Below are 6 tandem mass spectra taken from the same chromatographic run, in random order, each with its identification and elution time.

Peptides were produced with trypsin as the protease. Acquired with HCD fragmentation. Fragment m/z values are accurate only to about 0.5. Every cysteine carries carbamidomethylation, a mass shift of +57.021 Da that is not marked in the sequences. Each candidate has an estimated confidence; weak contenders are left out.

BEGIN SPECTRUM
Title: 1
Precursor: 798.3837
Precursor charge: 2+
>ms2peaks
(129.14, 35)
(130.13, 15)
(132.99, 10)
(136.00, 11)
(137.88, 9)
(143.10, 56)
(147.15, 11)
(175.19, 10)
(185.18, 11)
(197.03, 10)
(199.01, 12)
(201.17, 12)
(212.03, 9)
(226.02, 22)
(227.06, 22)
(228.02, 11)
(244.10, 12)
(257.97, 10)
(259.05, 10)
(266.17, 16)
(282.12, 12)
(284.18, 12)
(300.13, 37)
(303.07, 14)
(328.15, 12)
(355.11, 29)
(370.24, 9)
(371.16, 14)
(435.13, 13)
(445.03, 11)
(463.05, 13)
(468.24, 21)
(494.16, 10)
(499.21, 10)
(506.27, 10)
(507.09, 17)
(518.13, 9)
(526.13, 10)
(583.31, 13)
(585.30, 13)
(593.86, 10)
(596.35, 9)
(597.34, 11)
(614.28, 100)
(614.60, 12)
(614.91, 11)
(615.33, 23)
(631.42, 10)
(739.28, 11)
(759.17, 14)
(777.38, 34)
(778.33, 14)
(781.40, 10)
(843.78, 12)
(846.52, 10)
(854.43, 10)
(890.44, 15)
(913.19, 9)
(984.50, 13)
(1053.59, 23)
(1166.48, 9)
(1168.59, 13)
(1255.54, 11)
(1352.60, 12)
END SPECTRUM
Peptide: ENPSDYLYPEQLK (confident)
Identified fragments: 147.15 -> y1 +K; 614.28 -> y5; 777.38 -> y6 +Y; 890.44 -> y7 +L; 1053.59 -> y8 +Y; 1168.59 -> y9 +D; 1255.54 -> y10 +S; 1352.60 -> y11 +P; 244.10 -> b2 +EN; 129.14 -> y1-H2O; 370.24 -> y3-H2O; 371.16 -> y3-NH3; 596.35 -> y5-H2O; 597.34 -> y5-NH3; 226.02 -> b2-H2O; 526.13 -> b5-NH3; 136.00 -> immonium Y; 778.33 -> y6+i
Recorded at 54.4 min

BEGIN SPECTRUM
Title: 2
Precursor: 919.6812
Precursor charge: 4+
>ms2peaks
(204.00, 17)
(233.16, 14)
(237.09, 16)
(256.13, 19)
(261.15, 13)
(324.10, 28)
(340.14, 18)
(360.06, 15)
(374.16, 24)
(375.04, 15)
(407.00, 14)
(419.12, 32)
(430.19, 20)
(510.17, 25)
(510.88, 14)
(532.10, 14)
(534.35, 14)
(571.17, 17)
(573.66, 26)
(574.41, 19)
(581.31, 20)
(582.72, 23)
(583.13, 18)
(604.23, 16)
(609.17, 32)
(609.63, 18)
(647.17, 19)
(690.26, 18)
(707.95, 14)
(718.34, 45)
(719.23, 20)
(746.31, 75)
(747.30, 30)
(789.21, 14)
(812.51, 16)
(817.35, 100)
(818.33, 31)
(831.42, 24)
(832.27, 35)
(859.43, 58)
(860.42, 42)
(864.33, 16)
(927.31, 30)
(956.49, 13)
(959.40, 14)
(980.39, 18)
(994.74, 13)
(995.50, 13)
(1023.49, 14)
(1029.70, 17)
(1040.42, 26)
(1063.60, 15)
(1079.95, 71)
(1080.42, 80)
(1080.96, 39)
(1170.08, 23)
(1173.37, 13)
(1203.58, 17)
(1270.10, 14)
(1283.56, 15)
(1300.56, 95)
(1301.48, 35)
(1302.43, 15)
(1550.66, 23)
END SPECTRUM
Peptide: APLECFVYTTATYPPEWVHLPYLDDYDSQGK (confident)
Identified fragments: 204.00 -> y2 +GK; 419.12 -> y4 +SQ; 534.35 -> y5 +D; 927.31 -> y8 +DDY; 1040.42 -> y9 +L; 1203.58 -> y10 +Y; 1300.56 -> y11 +P; 1550.66 -> y13 +HL; 1080.42 -> y18²⁺; 832.27 -> y21³⁺ +ATY; 1170.08 -> y29³⁺; 571.17 -> b5; 718.34 -> b6 +F; 817.35 -> b7 +V; 980.39 -> b8 +Y; 1063.60 -> b18²⁺; 1283.56 -> y11-NH3; 690.26 -> a6; 719.23 -> b6+i; 818.33 -> b7+i; 1301.48 -> y11+i
Recorded at 91.0 min

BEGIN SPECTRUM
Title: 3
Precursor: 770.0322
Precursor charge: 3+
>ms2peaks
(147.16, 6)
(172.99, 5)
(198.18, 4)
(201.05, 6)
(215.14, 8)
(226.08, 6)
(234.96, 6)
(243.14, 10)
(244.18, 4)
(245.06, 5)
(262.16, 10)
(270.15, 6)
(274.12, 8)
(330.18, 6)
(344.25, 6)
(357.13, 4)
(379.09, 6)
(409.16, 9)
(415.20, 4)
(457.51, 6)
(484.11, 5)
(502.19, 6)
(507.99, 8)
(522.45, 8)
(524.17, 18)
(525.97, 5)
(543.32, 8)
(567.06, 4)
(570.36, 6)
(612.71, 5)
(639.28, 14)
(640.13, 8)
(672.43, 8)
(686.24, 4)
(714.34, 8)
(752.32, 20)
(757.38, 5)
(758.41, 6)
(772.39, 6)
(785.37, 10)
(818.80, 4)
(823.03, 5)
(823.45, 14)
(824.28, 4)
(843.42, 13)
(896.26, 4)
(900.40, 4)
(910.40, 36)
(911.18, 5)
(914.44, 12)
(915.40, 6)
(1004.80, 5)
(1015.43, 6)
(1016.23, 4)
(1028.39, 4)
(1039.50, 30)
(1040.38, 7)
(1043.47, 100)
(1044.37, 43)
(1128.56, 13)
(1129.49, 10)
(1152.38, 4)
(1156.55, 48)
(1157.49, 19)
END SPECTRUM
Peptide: AEADRELEELLESALDDFDK (confident)
Identified fragments: 147.16 -> y1 +K; 262.16 -> y2 +D; 409.16 -> y3 +F; 524.17 -> y4 +D; 639.28 -> y5 +D; 752.32 -> y6 +L; 823.45 -> y7 +A; 910.40 -> y8 +S; 1039.50 -> y9 +E; 201.05 -> b2 +AE; 543.32 -> b5 +ADR; 672.43 -> b6 +E; 785.37 -> b7 +L; 914.44 -> b8 +E; 1043.47 -> b9 +E; 1156.55 -> b10 +L; 757.38 -> a7; 1128.56 -> a10; 824.28 -> y7+i; 915.40 -> b8+i; 1040.38 -> y9+i; 1044.37 -> b9+i; 1157.49 -> b10+i
Recorded at 101.0 min

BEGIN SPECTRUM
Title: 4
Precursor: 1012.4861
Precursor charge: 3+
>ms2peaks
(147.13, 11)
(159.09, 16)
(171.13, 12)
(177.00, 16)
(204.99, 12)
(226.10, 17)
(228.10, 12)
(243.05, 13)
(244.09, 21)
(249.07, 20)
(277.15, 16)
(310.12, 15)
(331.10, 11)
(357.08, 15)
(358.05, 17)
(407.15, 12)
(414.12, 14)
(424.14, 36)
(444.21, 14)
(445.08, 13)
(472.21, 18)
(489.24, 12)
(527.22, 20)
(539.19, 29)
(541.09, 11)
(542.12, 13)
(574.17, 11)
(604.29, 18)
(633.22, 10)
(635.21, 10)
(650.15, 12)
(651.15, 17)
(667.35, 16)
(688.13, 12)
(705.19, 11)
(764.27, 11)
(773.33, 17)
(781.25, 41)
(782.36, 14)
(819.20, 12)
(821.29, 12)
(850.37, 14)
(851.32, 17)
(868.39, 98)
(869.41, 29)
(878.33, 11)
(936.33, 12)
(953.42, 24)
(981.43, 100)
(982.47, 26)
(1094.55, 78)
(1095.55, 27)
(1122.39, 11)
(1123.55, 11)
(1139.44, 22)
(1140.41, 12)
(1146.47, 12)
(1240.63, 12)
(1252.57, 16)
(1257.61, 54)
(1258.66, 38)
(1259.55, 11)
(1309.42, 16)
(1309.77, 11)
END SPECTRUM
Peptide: GFGNIDGEYWLGLENIYLLSNQDNYK (confident)
Identified fragments: 147.13 -> y1 +K; 310.12 -> y2 +Y; 424.14 -> y3 +N; 539.19 -> y4 +D; 667.35 -> y5 +Q; 781.25 -> y6 +N; 868.39 -> y7 +S; 981.43 -> y8 +L; 1094.55 -> y9 +L; 1257.61 -> y10 +Y; 1123.55 -> y18²⁺; 204.99 -> b2 +GF; 489.24 -> b5 +GNI; 604.29 -> b6 +D; 953.42 -> b9 +GEY; 1139.44 -> b10 +W; 1252.57 -> b11 +L; 1309.42 -> b12 +G; 407.15 -> y3-NH3; 764.27 -> y6-NH3; 850.37 -> y7-H2O; 851.32 -> y7-NH3; 244.09 -> b3-H2O; 358.05 -> b4-H2O; 472.21 -> b5-NH3; 936.33 -> b9-NH3; 1122.39 -> b10-NH3; 177.00 -> a2; 633.22 -> a7; 159.09 -> immonium W; 782.36 -> y6+i; 869.41 -> y7+i; 982.47 -> y8+i; 1095.55 -> y9+i; 1140.41 -> b10+i; 1258.66 -> y10+i
Recorded at 95.9 min

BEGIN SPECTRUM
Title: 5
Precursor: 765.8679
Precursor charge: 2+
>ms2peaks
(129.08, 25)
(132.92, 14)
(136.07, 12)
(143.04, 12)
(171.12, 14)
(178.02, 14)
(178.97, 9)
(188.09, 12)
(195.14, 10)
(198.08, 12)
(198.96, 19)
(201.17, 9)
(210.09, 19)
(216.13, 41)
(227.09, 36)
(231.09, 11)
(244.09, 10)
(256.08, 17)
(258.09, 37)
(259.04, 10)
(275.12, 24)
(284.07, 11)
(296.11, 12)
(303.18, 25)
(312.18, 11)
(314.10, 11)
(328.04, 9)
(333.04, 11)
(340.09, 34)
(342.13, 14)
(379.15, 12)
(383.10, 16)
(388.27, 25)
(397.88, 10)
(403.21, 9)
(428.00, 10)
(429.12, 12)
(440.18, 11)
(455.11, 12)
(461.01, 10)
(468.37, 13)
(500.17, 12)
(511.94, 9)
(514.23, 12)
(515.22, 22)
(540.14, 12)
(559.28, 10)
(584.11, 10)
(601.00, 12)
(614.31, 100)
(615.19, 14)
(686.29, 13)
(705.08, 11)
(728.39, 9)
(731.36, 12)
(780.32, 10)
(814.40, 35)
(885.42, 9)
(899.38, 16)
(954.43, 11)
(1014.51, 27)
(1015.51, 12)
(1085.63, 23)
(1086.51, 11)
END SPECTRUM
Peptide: NTDDAEASLPEIQK (confident)
Identified fragments: 275.12 -> y2 +QK; 388.27 -> y3 +I; 614.31 -> y5 +PE; 814.40 -> y7 +SL; 885.42 -> y8 +A; 1014.51 -> y9 +E; 1085.63 -> y10 +A; 601.00 -> y11²⁺ +D; 216.13 -> b2 +NT; 129.08 -> y1-H2O; 258.09 -> y2-NH3; 198.08 -> b2-H2O; 198.96 -> b2-NH3; 314.10 -> b3-NH3; 429.12 -> b4-NH3; 500.17 -> b5-NH3; 899.38 -> b9-H2O; 188.09 -> a2; 303.18 -> a3; 615.19 -> y5+i; 1015.51 -> y9+i; 1086.51 -> y10+i
Recorded at 42.1 min

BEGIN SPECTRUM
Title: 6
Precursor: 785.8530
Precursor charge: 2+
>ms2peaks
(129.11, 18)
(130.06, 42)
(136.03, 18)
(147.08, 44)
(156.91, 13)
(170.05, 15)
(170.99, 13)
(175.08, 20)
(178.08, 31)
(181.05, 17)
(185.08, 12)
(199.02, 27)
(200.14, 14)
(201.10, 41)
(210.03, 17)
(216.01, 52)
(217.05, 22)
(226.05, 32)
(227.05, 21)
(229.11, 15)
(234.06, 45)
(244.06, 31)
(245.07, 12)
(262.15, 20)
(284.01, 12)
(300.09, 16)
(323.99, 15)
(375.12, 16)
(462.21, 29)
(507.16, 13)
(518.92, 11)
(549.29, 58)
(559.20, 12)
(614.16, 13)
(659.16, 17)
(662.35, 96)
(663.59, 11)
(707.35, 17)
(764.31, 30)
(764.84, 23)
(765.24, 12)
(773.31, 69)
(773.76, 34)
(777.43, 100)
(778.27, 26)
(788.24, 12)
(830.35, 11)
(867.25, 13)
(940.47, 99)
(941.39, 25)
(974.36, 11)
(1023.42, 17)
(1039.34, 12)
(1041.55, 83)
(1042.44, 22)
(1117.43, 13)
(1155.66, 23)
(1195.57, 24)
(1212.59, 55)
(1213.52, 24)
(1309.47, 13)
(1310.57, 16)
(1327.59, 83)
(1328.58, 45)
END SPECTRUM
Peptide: NEDGNTYDLSSLSR (confident)
Identified fragments: 175.08 -> y1 +R; 262.15 -> y2 +S; 375.12 -> y3 +L; 462.21 -> y4 +S; 549.29 -> y5 +S; 662.35 -> y6 +L; 777.43 -> y7 +D; 940.47 -> y8 +Y; 1041.55 -> y9 +T; 1155.66 -> y10 +N; 1212.59 -> y11 +G; 1327.59 -> y12 +D; 244.06 -> b2 +NE; 1309.47 -> b12; 1195.57 -> y11-NH3; 1310.57 -> y12-NH3; 226.05 -> b2-H2O; 614.16 -> b6-NH3; 216.01 -> a2; 136.03 -> immonium Y; 778.27 -> y7+i; 941.39 -> y8+i; 1042.44 -> y9+i; 1213.52 -> y11+i; 1328.58 -> y12+i
Recorded at 43.0 min